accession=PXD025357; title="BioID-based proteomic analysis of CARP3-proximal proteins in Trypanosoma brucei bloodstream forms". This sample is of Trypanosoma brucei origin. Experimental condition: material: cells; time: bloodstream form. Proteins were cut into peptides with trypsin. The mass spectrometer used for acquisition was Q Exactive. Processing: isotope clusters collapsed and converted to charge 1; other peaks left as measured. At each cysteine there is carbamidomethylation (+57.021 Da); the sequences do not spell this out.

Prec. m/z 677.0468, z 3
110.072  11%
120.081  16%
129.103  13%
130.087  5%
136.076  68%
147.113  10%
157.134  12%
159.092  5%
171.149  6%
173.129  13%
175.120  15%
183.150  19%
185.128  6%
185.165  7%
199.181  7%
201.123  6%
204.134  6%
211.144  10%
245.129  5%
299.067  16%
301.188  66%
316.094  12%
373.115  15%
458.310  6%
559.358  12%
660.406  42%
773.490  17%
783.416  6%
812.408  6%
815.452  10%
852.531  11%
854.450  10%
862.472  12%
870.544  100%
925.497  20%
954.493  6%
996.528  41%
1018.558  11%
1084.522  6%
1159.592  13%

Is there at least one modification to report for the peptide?
None.

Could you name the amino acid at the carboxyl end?
Arginine, i.e. R.

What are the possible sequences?
#1 AILSFHNAAAYPLTTAVIR (99%)

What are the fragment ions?
  870.54 y8+
  136.08 Y immonium
  660.41 y6+
  996.53 b10+
  925.50 b9+
  183.15 internal PL-CO
  773.49 y7+
  120.08 F immonium
  175.12 y1+
  1159.59 b11+
  173.13 internal LS-CO
  559.36 y5+
  157.13 a2+
  862.47 b17-H2O++
  110.07 H immonium
  852.53 y8-H2O+
  211.14 internal PL
  854.45 b8+
  201.12 internal LS
  458.31 y4+
  783.42 b7+
  185.13 b2+